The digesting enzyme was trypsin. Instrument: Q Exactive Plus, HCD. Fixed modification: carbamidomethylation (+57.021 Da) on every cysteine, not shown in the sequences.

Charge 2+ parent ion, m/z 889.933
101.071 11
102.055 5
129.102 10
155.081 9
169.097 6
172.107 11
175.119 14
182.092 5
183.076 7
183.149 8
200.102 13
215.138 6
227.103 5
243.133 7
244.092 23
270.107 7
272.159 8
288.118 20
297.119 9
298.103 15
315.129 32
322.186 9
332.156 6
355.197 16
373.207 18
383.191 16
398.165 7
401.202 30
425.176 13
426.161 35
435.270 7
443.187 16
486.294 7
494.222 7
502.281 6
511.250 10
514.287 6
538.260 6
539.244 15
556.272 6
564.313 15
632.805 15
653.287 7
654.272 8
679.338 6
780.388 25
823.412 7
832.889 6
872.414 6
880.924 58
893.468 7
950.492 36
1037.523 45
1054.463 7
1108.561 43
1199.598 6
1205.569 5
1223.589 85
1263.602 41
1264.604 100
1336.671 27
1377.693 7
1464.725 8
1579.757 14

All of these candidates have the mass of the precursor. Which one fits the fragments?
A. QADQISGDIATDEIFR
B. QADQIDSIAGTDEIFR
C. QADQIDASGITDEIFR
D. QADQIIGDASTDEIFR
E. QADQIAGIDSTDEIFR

Option C: QADQIDASGITDEIFR.

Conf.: 99%
Ion assignments:
a1: 101.071
Imm-E: 102.055
a2: 172.107
y1: 175.119
b2-H2O: 182.092
b2-NH3: 183.076
b2: 200.102
internal IT: 215.138
internal EI: 243.133
internal DQ: 244.092
internal GIT: 272.159
b3-H2O: 297.119
b3-NH3: 298.103
b3: 315.129
y2: 322.186
b4-H2O: 425.176
b4-NH3: 426.161
y3: 435.270
b4: 443.187
b5-H2O: 538.260
b5-NH3: 539.244
b5: 556.272
y4: 564.313
b6-H2O: 653.287
b6-NH3: 654.272
y5: 679.338
y6: 780.388
parent-H2O++: 880.924
y7: 893.468
y8: 950.492
y9: 1037.523
y10: 1108.561
y11-H2O: 1205.569
y11: 1223.589
y12: 1336.671
y13: 1464.725
y14: 1579.757